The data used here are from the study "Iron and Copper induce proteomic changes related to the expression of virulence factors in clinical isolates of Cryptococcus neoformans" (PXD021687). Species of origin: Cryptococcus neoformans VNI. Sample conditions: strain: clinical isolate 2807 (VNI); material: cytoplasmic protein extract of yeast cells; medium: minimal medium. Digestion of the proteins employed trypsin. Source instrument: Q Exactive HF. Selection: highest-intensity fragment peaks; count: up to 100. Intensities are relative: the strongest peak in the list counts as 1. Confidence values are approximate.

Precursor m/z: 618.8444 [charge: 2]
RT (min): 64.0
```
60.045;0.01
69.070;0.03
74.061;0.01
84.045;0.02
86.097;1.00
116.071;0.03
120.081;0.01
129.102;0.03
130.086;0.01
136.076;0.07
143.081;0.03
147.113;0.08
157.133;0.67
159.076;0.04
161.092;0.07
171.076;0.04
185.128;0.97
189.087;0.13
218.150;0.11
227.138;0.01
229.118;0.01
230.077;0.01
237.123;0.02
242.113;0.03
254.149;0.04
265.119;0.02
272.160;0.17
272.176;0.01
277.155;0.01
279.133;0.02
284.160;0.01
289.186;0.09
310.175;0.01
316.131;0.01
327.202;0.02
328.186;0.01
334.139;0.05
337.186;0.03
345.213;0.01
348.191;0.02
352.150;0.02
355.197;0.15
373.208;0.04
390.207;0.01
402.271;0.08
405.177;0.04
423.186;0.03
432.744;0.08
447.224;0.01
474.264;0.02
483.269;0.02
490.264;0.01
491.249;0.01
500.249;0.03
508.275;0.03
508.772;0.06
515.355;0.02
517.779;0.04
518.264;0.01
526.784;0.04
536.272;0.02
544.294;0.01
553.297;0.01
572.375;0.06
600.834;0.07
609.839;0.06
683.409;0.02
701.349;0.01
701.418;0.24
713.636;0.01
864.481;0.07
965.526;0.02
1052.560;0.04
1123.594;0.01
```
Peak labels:
- 147.113: y1 +K
- 218.150: y2 +A
- 289.186: y3 +A
- 402.271: y4 +L
- 515.355: y5 +I
- 572.375: y6 +G
- 701.418: y7 +E
- 864.481: y8 +Y
- 432.744: y8^2
- 965.526: y9 +T
- 483.269: y9^2
- 1052.560: y10 +S
- 526.784: y10^2
- 1123.594: y11 +A
- 185.128: b2 +IA
- 272.160: b3 +S
- 373.208: b4 +T
- 536.272: b5 +Y
- 129.102: y1-H2O
- 130.086: y1-NH3
- 683.409: y7-H2O
- 474.264: y9-H2O^2
- 517.779: y10-H2O^2
- 553.297: y11-H2O^2
- 254.149: b3-H2O
- 355.197: b4-H2O
- 518.264: b5-H2O
- 157.133: a2
- 345.213: a4
- 508.275: a5
- 609.839: parent-H2O^2
- 143.081: int(AA)
- 159.076: int(AS)
- 161.092: int(ST-CO)
- 171.076: int(ST-H2O)
- 189.087: int(ST)
- 237.123: int(TY-CO)
- 265.119: int(TY)
- 334.139: int(STY-H2O)
- 352.150: int(STY)
- 423.186: int(ASTY)
- 60.045: immonium S
- 74.061: immonium T
- 84.045: immonium E-H2O
- 86.097: immonium L/I
- 136.076: immonium Y
Peptide candidates:
- IASTYEGILAAK, probability 0.99
Precursor mass error: -1.5 ppm
Matched intensity: 90%
Bonds covered: 11 of 11
Protein: Transaldolase (CNAG_01984, J9VV89)
Position in protein: 134-145
Species: Cryptococcus neoformans
Residues whose order the peaks leave open: none